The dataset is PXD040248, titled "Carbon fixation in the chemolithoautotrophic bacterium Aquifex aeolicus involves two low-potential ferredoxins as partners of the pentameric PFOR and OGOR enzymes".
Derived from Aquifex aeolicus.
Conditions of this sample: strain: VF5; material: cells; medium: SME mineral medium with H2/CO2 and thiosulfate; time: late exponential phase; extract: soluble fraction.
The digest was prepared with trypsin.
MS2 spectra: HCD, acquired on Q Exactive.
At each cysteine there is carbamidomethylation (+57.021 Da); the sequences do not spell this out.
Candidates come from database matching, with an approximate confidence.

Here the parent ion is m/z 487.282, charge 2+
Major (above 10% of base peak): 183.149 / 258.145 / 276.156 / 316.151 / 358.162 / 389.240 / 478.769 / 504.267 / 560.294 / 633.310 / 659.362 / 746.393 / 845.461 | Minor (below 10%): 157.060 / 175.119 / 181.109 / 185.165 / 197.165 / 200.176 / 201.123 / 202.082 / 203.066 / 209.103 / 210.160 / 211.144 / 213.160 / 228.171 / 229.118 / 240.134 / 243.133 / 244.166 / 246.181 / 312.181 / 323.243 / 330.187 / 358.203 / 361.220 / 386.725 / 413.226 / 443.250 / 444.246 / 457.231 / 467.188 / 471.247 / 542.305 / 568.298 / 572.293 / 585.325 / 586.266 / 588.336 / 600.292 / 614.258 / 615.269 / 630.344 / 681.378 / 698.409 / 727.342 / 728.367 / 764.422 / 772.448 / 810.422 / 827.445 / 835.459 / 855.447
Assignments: y2 +EK (276.156), y3 +L (389.240), y4 +D (504.267), y5 +E (633.310), y6 +L (746.393), y7 +V (845.461), b2 +KV (228.171), b5 +LED (585.325), b6 +L (698.409), b7 +E (827.445), y2-18 (258.145), b2-18 (210.160), b2-17 (211.144), b3-18 (323.243), b5-17 (568.298), b6-17 (681.378), b7-17 (810.422), a2 (200.176), precursor-17^2 (478.769), int. VL-28 (185.165), int. DL-28 (201.123), int. VL (213.160), int. DL (229.118), int. LE (243.133), int. LED (358.162), int. VLED (457.231), int. LEDL (471.247)
Hits:
* KVLEDLEK (confidence 99%)
Monoisotopic mass: 972.5492 Da; Cleavages seen: 7 of 7; Organism: Aquifex aeolicus
Looks chimeric with: SDIVFTHR (2+, m/z 487.76): y1 (175.119), b2 (203.066), y2 (312.181), b3 (316.151), y3 (413.226), y4 (560.294), y5 (659.362), y6 (772.448)